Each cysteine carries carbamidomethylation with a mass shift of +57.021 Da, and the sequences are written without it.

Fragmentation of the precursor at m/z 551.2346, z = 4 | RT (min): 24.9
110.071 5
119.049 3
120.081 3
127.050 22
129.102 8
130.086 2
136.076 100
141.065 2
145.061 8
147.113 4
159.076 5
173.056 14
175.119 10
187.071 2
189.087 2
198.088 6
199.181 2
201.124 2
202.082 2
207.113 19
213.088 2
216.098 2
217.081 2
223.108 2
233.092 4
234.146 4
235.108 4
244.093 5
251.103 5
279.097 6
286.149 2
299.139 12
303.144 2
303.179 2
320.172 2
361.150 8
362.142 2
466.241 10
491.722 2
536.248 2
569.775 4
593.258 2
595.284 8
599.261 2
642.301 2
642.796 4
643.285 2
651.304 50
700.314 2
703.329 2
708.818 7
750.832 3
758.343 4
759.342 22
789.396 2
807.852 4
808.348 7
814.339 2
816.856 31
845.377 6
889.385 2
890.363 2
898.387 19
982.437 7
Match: GDAYYDTDYRHSYEYQR 99%
Molecular formula: C97H128N26O34
Matched intensity: 80%
Cleavages seen: 15 of 16
Matched peaks: 110.071 [imm(H)] | 136.076 [imm(Y)] | 145.061 [a2] | 159.076 [int DA-28] | 173.056 [b2] | 175.119 [y1] | 187.071 [int DA] | 189.087 [int DT-28] | 207.113 [int AY-28] | 216.098 [a3] | 217.081 [int DT] | 223.108 [int SY-28] | 233.092 [int SY-18] | 235.108 [int AY] | 244.093 [b3] | 251.103 [int SY] | 279.097 [int YD] | 286.149 [y2-17] | 303.179 [y2] | 320.172 [int YR] | 466.241 [y3] | 491.722 [y7^2+] | 536.248 [int TDYR] | 569.775 [y8^2+] | 595.284 [y4] | 599.261 [y13^3+] | 642.301 [y9-18^2+] | 642.796 [y9-17^2+] | 651.304 [y9^2+] | 708.818 [y10^2+] | 750.832 [y11-17^2+] | 758.343 [y5] | 759.342 [y11^2+] | 807.852 [y12-18^2+] | 808.348 [y12-17^2+] | 816.856 [y12^2+] | 845.377 [y6] | 889.385 [y13-18^2+] | 898.387 [y13^2+] | 982.437 [y7]

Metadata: Recorded for this sample: run type: standard. Fragmented using HCD. These are synthetic peptides, not a digest.